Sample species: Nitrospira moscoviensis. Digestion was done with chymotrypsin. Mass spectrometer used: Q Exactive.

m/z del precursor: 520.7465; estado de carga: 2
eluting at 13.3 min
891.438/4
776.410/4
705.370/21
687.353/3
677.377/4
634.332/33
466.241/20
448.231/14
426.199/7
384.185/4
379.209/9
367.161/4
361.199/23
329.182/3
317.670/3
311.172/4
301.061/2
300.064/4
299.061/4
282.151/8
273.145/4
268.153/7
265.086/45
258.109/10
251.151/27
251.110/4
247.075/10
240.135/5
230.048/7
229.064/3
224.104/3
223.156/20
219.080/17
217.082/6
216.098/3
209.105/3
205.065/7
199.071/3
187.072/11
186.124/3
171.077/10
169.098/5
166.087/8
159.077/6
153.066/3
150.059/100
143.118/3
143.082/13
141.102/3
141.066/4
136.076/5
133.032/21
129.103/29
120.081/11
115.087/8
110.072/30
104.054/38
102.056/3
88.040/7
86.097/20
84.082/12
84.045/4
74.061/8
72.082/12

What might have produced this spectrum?
#1 HIQSPAAADM 0.99

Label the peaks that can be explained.
- 150.059: y1
- 265.086: y2
- 251.151: b2
- 379.209: b3
- 466.241: b4
- 282.151: b5²⁺
- 634.332: b6
- 317.670: b6²⁺
- 705.370: b7
- 776.410: b8
- 891.438: b9
- 247.075: y2-H2O
- 361.199: b3-H2O
- 448.231: b4-H2O
- 273.145: b5-H2O²⁺
- 687.353: b7-H2O
- 223.156: a2
- 677.377: a7
- 115.087: internal AA-CO
- 141.102: internal PA-CO
- 143.082: internal AA
- 159.077: internal AD-CO
- 169.098: internal PA
- 187.072: internal AD
- 216.098: internal QS
- 240.135: internal PAA
- 258.109: internal AAD
- 311.172: internal PAAA
- 329.182: internal IQS
- 384.185: internal QSPA
- 426.199: internal PAAAD
- 84.045: imm Q-NH3
- 86.097: imm L/I
- 88.040: imm D
- 104.054: imm M
- 110.072: imm H

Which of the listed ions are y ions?
y1 and y2.

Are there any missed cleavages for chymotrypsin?
Missed sites: 0.

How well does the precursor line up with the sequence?
Theoretical m/z 520.7451; mass error +2.7 ppm.

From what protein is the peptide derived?
DUF481 domain-containing protein (NITMOv2_0200, A0A0K2G6T4), residues 51 to 60.